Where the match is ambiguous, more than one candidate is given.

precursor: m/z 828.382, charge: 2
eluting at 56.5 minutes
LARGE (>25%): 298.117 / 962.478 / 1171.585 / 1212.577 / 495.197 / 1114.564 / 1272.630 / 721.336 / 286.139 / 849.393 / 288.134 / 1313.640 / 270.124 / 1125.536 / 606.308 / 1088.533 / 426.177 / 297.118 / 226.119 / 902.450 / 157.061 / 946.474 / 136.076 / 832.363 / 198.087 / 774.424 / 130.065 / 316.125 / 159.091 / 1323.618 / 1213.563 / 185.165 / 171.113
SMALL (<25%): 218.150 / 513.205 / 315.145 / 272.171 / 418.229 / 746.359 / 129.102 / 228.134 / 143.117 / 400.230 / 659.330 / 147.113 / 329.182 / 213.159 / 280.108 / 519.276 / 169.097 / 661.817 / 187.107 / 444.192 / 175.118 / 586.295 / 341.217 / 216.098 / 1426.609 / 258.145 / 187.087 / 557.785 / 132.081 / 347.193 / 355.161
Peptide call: EWQSYLQDSTAEAK - near certain, 99%
PTMs: none
Molecular formula: C72H106N18O27
Monoisotopic mass: 1654.7475 Da
Species: Phaeocystis antarctica
Stretches of unproven order: E1-W2
Assignments: y1-H2O (129.102); immonium Y (136.076); y1 (147.113); immonium W (159.091); int QS-H2O (198.087); int QS (216.098); y2 (218.150); a2 (288.134); b2-H2O (298.117); int WQ (315.145); b2 (316.125); y3-H2O (329.182); y3 (347.193); y4 (418.229); b3-H2O (426.177); b3 (444.192); b4-H2O (513.205); y5 (519.276); y6 (606.308); y12-H2O++ (661.817); y7 (721.336); y8-NH3 (832.363); y8 (849.393); y9 (962.478); y10 (1125.536); y11 (1212.577)

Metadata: This one is from Phaeocystis antarctica. The study examines how the Antarctic haptophyte Phaeocystis antarctica responds to a matrix of iron and vitamin B12 conditions, testing whether it requires B12. Cultures were analysed by label-free shotgun proteomics with proteogenomics, which detected a B12-independent methionine synthase fusion protein (MetE-fusion). Digestion: trypsin. Recorded on Q Exactive.